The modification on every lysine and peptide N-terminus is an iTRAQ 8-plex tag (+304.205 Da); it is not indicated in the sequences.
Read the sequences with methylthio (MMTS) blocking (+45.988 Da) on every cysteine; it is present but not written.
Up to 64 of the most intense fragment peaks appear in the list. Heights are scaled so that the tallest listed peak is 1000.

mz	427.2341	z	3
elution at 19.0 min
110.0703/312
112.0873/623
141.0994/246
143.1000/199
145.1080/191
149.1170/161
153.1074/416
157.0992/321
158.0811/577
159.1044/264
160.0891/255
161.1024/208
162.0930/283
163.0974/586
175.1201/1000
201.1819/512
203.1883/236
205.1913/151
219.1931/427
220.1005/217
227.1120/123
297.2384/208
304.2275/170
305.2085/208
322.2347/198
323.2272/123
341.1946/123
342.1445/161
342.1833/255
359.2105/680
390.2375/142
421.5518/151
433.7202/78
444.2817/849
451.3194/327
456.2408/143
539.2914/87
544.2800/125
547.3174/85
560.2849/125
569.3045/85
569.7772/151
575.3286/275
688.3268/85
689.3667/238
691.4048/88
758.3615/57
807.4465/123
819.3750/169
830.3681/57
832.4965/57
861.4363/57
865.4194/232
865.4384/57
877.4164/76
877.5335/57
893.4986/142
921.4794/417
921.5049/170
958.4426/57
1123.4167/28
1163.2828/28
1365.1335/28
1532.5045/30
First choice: RMNTNPSR (fairly confident)
Calculated monoisotopic mass: 1278.6770 Da; Precursor error: +2.7 ppm; Explained intensity: 31%; Bond coverage: 5 of 7; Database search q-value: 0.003; Species: Homo sapiens; Measured neutral mass: 1278.680 Da; Stretches of unproven order: N3-T4, P6-S7
Peak identities: 112.0873 immonium R-NH3 | 175.1201 y1 | 341.1946 y3-H2O | 342.1833 y3-NH3 | 359.2105 y3 | 421.5518 precursor-NH3³⁺ | 544.2800 b7-H2O²⁺ | 575.3286 b2-NH3 | 688.3268 y6 | 689.3667 b3-NH3 | 807.4465 b4 | 819.3750 y7 | 893.4986 a5 | 921.4794 b5

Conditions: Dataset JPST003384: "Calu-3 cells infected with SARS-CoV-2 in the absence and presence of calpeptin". Sample from Homo sapiens. Recorded for this sample: strain: Calu-3; material: cells. Digestion enzyme: trypsin. MS used: TripleTOF 5600.